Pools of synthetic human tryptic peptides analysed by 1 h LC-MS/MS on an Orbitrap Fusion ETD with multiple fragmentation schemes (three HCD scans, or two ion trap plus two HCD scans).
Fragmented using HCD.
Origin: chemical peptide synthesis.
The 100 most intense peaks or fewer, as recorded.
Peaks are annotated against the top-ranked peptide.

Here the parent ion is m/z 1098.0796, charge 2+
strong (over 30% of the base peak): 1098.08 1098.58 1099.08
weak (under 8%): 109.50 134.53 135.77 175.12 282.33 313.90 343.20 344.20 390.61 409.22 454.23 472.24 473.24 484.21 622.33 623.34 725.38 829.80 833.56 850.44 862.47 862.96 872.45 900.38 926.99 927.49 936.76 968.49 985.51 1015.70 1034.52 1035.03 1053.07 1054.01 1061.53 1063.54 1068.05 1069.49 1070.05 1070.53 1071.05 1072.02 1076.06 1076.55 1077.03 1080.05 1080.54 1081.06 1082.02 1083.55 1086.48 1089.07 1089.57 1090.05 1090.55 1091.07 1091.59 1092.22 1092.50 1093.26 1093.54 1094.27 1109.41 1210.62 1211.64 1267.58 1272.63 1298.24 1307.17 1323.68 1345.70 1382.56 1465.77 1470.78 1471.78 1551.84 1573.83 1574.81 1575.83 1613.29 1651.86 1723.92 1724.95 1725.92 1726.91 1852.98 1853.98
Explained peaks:
175.12 y1
409.22 y3
622.33 y6
850.44 y8
1063.54 y10
1210.62 y11
1323.68 y12
1470.78 y13
1723.92 y16
862.47 y16^2
1852.98 y17
926.99 y17^2
343.20 b3
472.24 b4
725.38 b7
872.45 b8
1345.70 b12
1573.83 b14
1551.84 y14-H2O
454.23 b4-H2O
968.49 b9-NH3
1089.07 prec-H2O^2
1089.57 prec-NH3^2
1098.08 prec^2
344.20 b3 13C
473.24 b4 13C
623.34 y6 13C
862.96 y16^2 13C
927.49 y17^2 13C
1098.58 prec^2 13C
1099.08 prec^2 13C2
1471.78 y13 13C
1853.98 y17 13C
Candidates:
1) KVDEPGVFIFNVLDGGVAYR, probability 99%
Modifications: none | Elemental formula: C102H155N25O29 | Calculated monoisotopic mass: 2194.1423 Da | Error: +1.1 ppm | Intensity explained: 97%